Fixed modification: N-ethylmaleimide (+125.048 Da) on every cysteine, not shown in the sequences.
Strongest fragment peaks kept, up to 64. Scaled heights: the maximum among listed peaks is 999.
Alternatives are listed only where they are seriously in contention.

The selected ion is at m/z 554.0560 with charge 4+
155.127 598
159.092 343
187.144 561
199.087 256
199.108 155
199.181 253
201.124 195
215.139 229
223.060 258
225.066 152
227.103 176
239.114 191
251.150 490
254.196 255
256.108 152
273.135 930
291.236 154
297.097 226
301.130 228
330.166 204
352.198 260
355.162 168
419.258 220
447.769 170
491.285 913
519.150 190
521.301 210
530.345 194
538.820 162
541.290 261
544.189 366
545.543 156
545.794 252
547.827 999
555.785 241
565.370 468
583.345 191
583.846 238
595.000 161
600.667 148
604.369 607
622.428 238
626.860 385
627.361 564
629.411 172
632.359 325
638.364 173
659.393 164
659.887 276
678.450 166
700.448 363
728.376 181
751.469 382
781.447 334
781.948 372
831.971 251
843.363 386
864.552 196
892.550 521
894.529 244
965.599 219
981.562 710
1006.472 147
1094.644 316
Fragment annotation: 155.127 -> y1 | 159.092 -> imm. W | 199.108 -> int(TP) | 201.124 -> int(IS) | 227.103 -> int(PE) | 239.114 -> int(HT) | 251.150 -> int(LH) | 254.196 -> y2 | 273.135 -> a2 | 301.130 -> b2 | 352.198 -> int(LHT) | 355.162 -> int(PEQ) | 419.258 -> y7 2+ | 447.769 -> y8 2+ | 491.285 -> y9 2+ | 521.301 -> y14 3+ | 530.345 -> y4 | 538.820 -> y10-H2O 2+ | 547.827 -> y10 2+ | 600.667 -> y16 3+ | 604.369 -> y11 2+ | 629.411 -> y5 | 638.364 -> y17 3+ | 659.393 -> y12-H2O 2+ | 659.887 -> y12-NH3 2+ | 700.448 -> y6 | 781.447 -> y14 2+ | 781.948 -> y14 2+ iso1 | 831.971 -> y15 2+ | 894.529 -> y8 | 981.562 -> y9 | 1006.472 -> b8 | 1094.644 -> y10
Leading candidate: NWLHTPEQLISGHAVYLVK[+8.0142], confident, 99%
Formula: C97[13C]6H157N25[15N]2O27 | Theoretical neutral mass: 2212.1884 Da | Precursor error: +2.9 ppm | Matched intensity: 57% | Bond coverage: 14 of 18 | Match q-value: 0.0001 | From protein: PTB domain-containing adapter protein ced-6 (ced-6, Q7JUY7)

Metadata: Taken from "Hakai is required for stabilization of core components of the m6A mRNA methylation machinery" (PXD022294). Source organism: Drosophila melanogaster. The protease here was trypsin. The instrument was Q Exactive Plus, and the fragmentation method was HCD.